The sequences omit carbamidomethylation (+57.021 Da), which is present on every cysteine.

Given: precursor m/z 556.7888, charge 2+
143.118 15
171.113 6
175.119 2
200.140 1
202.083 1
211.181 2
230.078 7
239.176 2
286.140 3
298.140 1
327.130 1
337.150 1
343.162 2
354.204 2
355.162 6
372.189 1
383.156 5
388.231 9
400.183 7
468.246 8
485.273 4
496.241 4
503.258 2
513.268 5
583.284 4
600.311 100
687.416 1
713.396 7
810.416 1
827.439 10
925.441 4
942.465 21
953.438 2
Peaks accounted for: y1+ at 175.12, y3+ at 388.23, y4+ at 503.26, y5+ at 600.31, y6+ at 713.40, y7+ at 827.44, y8+ at 942.47, b2+ at 171.11, b3+ at 286.14, b4+ at 400.18, b5+ at 513.27, y5-NH3+ at 583.28, y7-NH3+ at 810.42, y8-NH3+ at 925.44, b4-NH3+ at 383.16, b5-NH3+ at 496.24, a2+ at 143.12, a4+ at 372.19, a5+ at 485.27, DN-CO internal at 202.08, DN internal at 230.08, PDN internal at 327.13, IDN internal at 343.16
Candidate: GIDNIPDNVR - secure, 99%
PTMs: none
Chemical formula: C46H77N15O17
Calculated mass: 1111.5622 Da
Backbone bonds with an ion: 7 of 9
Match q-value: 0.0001
From protein: phenylalanine--tRNA ligase (LOC113496381, A0A7E5VSX5)
Precursor neutral mass: 1111.563 Da
Residues the ladder does not order: G1-I2, N8-V9

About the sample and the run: Organisms in this study: Spodoptera frugiperda and Trichoplusia ni. Recorded for this sample: strain: High Five; material: cells; extract: tryptic peptides, high pH reversed-phase prefractionated; method: MaxQuant Andromeda peak list, HCD FTMS. The peptides come from proteins digested with trypsin. The software merged each recognised isotope cluster into one peak at charge 1.